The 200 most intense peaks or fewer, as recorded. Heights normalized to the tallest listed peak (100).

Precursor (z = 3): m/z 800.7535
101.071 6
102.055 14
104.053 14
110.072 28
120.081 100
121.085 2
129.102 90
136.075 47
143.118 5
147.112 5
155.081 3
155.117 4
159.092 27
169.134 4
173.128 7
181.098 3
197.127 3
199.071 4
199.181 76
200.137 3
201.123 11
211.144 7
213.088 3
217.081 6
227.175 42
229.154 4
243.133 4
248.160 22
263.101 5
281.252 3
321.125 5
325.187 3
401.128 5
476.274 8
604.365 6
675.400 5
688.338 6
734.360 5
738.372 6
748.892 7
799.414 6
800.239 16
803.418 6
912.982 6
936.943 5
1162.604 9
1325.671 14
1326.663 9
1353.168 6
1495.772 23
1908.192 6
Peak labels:
  101.07 Imm-Q
  102.06 Imm-E
  104.05 Imm-M
  120.08 Imm-F
  121.09 Imm-F 13C
  129.10 y1-H2O
  136.08 Imm-Y
  147.11 y1
  173.13 internal SI-CO
  199.07 internal SE-H2O
  199.18 a2
  200.14 internal AK
  201.12 internal SI
  217.08 internal SE
  227.18 b2
  248.16 y2
  263.10 internal FD
  476.27 y4
  604.37 y5
  675.40 y6
  1162.60 y10
  1325.67 y11
  1326.66 y11 13C
  1495.77 y13
Putative peptide: LLFDSESIGIYVQEMAKLDTK
Confidence: secure
Other contenders: none found
Monoisotopic mass: 2399.2294 Da
Precursor mass error: +3.9 ppm
Cleavages seen: 9 of 20
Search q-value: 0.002
Protein: Core histone macro-H2A.2 (Macroh2a2, Q8CCK0)
Residues: 352-372
Neutral mass: 2399.239 Da

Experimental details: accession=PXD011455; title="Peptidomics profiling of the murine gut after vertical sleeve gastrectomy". The origin of the sample is Mus musculus. Conditions of this sample: extract: 80% acetonitrile supernatant, HLB solid phase extraction, reduced and alkylated peptides. The peptides were measured without protease digestion. Acquisition was done on Q Exactive.